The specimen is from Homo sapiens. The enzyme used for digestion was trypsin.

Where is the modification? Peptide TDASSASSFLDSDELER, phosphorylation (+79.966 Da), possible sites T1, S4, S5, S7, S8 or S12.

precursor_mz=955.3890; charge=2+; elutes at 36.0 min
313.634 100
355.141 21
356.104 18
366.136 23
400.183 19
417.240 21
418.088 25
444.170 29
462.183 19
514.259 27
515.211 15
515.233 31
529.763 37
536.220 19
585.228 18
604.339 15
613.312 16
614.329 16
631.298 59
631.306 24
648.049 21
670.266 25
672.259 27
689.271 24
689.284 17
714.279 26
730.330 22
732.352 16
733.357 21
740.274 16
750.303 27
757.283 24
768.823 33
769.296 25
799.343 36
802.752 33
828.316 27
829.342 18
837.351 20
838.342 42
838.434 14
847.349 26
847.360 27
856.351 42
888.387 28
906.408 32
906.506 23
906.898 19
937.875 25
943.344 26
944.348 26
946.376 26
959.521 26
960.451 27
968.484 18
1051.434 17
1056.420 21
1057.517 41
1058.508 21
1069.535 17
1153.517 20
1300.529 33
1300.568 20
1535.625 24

The site is S12, that is, TDASSASSFLDS(ph)DELER. y6 at 828.316, y7 at 943.344 and y8 at 1056.420 will fit S12 but will not fit S8. There is a fit between y6 at 828.316, y7 at 943.344 and y8 at 1056.420 and S12, and none between y6 at 828.316, y7 at 943.344 and y8 at 1056.420 and S7. ion(s): y6 at 828.316, y7 at 943.344 and y8 at 1056.420 | fits: S12 | does not fit: S5.

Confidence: 0.99
Assigned peaks: y15-H2O++ = 838.342 | p-H3PO4++ = 906.408 | b5-H2O = 444.170 | y6 = 828.316 | p-H2O++ = 946.376 | y7 = 943.344 | y7 iso1 = 944.348 | y15++ = 847.349 | b8-H2O = 689.271 | y13 = 1535.625 | y6-H3PO4 = 730.330 | y8 = 1056.420 | y3 = 417.240 | b5 = 462.183 | y11++ = 689.284 | b6-H2O = 515.211